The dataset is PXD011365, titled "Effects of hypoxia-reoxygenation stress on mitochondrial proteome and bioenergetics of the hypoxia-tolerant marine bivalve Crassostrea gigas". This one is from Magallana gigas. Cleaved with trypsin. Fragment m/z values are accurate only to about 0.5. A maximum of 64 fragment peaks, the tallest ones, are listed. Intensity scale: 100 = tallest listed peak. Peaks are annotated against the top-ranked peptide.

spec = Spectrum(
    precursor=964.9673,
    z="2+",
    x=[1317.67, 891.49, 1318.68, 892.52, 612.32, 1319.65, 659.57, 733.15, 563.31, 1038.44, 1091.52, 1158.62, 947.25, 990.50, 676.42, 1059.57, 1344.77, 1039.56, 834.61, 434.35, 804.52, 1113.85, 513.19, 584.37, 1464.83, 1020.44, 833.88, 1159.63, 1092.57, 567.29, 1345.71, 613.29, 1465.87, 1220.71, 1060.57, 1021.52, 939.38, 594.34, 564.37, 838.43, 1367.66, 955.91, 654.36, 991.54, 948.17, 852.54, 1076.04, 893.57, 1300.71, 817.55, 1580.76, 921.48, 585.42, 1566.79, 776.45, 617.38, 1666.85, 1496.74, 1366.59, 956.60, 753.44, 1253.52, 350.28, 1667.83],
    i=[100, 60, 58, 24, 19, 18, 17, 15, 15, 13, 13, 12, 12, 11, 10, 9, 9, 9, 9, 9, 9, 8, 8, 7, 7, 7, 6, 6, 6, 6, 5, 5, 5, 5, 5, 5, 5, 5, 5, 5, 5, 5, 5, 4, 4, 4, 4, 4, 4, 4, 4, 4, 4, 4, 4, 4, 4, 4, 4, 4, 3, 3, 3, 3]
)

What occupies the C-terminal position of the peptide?
Arginine [R].

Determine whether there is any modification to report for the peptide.
No reportable modification.

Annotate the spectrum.
y4 434.35 | y5 +E 563.31 | y6 +I 676.42 | y7 +Q 804.52 | y8 +S 891.49 | y9 +V 990.50 | y10 +T 1091.52 | y11 +E 1220.71 | y12 +P 1317.67 | y12^2 659.57 | y13 +F 1464.83 | y13^2 733.15 | y15 +SD 1666.85 | y15^2 833.88 | b3 +YVS 350.28 | b5 +DF 612.32 | b7 +PE 838.43 | b8 +T 939.38 | b9 +V 1038.44 | b11 +SQ 1253.52 | b12 +I 1366.59 | b14 +EA 1566.79 | y12-NH3 1300.71 | b5-H2O 594.34 | b8-H2O 921.48 | b9-H2O 1020.44 | a5 584.37 | y5 13C 564.37 | b5 13C 613.29 | y8 13C 892.52 | y9 13C 991.54 | b9-H2O 13C 1021.52 | b9 13C 1039.56 | y10 13C 1092.57 | y12 13C 1318.68 | y13 13C 1465.87

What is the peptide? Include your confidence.
YVSDFPETVSQIEATSR
Assignment confidence: secure

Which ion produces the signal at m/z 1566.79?
m/z 1566.79 is identified as b14, representing the first 14 residues (YVSDFPETVSQIEA), charge 1+.

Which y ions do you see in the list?
y4, y5, y6, y7, y8, y9, y10, y11, y12, y13 and y15.

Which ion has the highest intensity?
m/z 1317.67 corresponds to y12, i.e. the last 12 residues (PETVSQIEATSR), charge 1+.